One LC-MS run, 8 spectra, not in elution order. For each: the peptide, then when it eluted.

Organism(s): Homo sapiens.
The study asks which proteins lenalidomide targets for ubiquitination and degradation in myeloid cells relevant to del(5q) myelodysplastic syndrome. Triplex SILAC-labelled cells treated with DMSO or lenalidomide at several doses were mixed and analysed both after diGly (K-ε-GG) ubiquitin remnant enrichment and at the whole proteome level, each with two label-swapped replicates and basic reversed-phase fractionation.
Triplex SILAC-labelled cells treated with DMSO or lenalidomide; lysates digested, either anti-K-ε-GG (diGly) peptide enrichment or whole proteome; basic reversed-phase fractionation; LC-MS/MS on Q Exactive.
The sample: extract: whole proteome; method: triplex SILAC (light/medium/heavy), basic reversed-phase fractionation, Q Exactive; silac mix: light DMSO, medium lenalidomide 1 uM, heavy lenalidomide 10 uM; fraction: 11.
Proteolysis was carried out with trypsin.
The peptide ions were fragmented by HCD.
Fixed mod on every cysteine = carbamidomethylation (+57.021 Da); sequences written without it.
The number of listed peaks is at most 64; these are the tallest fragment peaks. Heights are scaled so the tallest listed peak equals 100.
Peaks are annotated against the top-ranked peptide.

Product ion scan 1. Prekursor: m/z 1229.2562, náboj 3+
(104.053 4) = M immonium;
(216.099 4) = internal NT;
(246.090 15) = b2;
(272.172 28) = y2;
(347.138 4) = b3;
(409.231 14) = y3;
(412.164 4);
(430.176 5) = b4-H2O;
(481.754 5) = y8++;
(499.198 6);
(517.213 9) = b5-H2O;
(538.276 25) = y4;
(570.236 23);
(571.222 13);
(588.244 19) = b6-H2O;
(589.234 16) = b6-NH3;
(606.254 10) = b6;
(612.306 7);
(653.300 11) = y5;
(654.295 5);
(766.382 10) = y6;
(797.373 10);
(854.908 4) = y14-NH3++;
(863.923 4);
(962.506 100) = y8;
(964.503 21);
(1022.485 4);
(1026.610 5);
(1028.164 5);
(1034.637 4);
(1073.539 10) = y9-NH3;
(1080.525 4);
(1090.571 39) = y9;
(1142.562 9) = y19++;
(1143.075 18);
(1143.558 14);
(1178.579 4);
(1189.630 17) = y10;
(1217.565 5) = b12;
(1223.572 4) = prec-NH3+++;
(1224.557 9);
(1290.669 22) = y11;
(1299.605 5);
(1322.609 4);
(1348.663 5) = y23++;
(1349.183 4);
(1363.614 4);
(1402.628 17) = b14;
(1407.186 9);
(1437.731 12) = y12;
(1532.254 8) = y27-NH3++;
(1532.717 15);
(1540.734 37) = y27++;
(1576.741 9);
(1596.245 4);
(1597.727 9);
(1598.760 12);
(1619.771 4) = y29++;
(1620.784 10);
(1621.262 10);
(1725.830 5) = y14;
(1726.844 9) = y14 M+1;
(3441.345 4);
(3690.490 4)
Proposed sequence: MNTTSAPGDDVKNAPGQYIQCFTVQPVLDEHPR
Confidence: 0.99
Lower-ranked matches: nothing close
Eluted at 70.9 min

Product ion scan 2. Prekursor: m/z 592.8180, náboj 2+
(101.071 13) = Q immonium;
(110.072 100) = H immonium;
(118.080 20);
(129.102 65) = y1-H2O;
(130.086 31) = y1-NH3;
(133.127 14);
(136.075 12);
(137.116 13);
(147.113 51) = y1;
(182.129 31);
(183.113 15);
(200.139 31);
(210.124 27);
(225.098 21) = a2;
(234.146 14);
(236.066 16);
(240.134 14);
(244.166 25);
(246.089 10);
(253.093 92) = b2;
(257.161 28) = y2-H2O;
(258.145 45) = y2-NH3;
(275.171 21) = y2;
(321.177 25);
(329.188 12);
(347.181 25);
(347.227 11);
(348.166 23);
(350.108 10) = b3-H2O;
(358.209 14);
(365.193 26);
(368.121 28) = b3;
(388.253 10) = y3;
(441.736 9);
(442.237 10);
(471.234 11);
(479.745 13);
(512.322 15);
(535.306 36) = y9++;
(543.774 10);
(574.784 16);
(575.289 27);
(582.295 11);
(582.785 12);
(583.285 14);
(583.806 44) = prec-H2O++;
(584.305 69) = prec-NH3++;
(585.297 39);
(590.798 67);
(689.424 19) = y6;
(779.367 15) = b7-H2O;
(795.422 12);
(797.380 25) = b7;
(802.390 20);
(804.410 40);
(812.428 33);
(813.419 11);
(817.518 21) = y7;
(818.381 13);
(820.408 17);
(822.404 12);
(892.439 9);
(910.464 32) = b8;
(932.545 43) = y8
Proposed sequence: DHDKTSLIQK
Confidence: 0.99
Lower-ranked matches: nothing close
Eluted at 16.2 min

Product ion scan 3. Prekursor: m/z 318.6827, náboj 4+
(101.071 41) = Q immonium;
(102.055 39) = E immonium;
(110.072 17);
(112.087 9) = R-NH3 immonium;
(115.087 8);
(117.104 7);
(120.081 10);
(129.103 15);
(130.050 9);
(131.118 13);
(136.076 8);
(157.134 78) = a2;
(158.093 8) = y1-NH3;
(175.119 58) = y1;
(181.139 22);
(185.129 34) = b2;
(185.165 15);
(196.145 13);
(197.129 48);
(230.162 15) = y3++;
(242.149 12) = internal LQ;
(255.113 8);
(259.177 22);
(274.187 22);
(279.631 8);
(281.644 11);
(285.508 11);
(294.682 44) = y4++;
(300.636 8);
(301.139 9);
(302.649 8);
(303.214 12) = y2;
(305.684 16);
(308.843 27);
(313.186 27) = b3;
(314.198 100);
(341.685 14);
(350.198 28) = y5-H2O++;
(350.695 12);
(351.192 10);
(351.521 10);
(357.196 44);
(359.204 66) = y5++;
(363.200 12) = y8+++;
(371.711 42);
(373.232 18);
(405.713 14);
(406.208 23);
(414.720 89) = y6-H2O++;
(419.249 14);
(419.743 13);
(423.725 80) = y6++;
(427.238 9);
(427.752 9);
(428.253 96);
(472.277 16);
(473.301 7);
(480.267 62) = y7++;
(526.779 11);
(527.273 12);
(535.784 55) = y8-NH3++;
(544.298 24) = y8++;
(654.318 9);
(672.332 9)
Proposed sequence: ALQLEEERKR
Confidence: 0.99
Lower-ranked matches: nothing close
Eluted at 17.7 min

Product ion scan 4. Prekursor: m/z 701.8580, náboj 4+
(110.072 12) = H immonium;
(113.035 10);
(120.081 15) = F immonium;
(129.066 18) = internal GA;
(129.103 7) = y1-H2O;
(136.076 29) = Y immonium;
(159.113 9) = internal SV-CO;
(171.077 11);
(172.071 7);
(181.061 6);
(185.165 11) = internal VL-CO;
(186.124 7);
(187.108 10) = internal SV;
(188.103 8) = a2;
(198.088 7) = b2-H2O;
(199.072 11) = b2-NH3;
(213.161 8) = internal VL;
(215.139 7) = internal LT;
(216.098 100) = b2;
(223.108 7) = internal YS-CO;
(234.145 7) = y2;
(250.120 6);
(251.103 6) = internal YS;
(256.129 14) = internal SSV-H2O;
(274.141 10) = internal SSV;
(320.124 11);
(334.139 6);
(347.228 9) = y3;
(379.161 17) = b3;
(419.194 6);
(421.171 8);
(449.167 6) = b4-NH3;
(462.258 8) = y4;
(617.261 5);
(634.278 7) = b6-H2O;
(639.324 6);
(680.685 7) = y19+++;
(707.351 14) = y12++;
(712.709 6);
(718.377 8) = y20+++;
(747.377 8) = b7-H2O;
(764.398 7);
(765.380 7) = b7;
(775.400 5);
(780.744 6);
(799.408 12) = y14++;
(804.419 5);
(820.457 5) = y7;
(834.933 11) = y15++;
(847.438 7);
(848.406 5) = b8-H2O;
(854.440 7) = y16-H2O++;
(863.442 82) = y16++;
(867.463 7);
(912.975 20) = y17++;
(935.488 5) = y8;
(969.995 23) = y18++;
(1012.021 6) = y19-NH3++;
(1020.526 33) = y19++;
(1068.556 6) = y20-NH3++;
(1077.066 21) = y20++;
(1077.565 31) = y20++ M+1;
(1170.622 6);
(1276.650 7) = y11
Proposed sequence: TNYSSVLTNVGAALHGFHDVMKDISK
Confidence: 0.99
Lower-ranked matches: nothing close
Eluted at 91.0 min

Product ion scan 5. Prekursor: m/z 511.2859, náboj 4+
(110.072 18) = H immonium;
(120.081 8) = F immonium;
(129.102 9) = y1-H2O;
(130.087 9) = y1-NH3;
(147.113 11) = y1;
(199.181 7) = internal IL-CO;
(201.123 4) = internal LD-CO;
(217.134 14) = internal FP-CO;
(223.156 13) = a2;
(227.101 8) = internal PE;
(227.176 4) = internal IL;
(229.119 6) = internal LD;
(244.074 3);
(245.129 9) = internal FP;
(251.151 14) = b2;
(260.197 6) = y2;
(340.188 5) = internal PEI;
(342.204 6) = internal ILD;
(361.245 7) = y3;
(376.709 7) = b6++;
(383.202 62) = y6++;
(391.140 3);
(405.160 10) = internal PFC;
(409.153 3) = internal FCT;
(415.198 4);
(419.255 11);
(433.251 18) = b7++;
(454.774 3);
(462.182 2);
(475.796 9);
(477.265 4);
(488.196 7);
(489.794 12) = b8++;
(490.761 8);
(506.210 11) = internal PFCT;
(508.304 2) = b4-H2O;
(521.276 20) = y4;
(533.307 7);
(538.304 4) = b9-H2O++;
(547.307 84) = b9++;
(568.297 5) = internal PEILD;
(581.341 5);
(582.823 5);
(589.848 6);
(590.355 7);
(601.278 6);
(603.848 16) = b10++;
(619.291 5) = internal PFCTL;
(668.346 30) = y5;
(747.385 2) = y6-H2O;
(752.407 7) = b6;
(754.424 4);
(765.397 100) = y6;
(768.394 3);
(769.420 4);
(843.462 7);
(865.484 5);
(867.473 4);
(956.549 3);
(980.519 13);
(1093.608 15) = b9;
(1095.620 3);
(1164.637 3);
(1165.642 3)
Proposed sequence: HIKFPEILDLAPFCTLK
Confidence: 0.99
Lower-ranked matches: nothing close
Eluted at 91.0 min

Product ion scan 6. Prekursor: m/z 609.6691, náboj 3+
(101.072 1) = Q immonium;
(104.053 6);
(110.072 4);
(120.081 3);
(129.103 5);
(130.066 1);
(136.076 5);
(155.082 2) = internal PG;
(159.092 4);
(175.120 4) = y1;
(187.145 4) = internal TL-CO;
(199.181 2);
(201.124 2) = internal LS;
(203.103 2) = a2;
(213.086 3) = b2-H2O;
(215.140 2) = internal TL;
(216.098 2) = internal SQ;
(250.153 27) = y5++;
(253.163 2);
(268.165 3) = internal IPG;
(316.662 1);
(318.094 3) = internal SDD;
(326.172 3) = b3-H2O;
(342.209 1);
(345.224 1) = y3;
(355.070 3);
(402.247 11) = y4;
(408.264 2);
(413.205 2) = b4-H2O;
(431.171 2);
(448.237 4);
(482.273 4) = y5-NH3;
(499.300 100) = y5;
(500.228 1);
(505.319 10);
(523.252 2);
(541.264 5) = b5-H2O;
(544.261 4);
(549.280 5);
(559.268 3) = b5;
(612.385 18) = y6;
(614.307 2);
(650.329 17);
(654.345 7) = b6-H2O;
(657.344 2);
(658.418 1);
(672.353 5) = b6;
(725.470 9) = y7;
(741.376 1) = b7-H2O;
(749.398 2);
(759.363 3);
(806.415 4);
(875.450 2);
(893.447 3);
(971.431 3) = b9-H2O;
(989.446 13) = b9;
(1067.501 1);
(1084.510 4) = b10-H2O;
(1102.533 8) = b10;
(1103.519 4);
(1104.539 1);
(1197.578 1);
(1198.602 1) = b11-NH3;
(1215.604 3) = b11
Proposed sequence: ETLSQISDDLLIPGLGR
Confidence: 0.99
Lower-ranked matches: nothing close
Eluted at 91.7 min

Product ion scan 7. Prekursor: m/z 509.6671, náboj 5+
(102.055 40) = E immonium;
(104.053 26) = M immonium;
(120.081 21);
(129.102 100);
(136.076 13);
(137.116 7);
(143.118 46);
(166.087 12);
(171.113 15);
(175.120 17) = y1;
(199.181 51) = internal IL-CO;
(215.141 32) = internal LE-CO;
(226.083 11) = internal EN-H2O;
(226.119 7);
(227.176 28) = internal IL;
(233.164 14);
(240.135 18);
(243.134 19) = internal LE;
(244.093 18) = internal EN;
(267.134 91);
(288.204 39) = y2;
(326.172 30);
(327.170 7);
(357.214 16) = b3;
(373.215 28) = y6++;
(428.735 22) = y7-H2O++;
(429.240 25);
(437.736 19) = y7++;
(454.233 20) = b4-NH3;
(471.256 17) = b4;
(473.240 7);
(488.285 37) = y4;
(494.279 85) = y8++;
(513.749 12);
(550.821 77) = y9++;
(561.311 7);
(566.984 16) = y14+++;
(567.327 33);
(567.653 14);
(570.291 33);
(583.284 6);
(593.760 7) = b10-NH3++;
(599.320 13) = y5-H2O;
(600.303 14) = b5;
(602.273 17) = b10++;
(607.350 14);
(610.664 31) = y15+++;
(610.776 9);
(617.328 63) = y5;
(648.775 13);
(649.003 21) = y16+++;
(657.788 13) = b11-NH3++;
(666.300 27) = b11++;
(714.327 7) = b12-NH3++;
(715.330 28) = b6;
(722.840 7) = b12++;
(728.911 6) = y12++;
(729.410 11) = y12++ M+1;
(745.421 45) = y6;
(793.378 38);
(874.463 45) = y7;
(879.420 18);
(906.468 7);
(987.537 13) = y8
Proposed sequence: KVENEDMNKDQILLEKEAELR
Confidence: 0.99
Lower-ranked matches: nothing close
Eluted at 48.8 min

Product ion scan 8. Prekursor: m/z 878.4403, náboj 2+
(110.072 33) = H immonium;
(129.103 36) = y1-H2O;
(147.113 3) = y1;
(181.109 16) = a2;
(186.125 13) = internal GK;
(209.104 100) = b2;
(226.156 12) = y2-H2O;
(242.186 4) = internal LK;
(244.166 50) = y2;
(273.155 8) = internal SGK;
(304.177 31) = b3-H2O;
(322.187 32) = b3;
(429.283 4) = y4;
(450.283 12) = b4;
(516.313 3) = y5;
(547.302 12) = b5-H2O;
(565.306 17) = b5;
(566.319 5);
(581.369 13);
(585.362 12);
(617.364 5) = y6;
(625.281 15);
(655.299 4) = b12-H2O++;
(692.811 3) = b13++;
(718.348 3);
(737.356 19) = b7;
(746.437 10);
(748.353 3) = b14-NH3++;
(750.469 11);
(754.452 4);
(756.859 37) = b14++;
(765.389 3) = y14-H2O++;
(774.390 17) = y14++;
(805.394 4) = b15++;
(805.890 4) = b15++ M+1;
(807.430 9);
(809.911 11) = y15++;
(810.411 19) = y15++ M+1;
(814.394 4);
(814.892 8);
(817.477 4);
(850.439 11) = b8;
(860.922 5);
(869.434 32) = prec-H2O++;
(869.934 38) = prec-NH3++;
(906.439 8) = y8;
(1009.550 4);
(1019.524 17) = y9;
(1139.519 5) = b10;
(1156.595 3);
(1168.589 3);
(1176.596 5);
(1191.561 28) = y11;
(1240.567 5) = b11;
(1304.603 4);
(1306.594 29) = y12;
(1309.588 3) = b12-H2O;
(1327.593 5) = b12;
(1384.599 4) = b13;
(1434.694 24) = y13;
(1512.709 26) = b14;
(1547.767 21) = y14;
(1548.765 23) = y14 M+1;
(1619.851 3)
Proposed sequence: HALKN[+0.9840]GDICETSGKPK
Confidence: 0.99
Lower-ranked matches: nothing close
Eluted at 16.3 min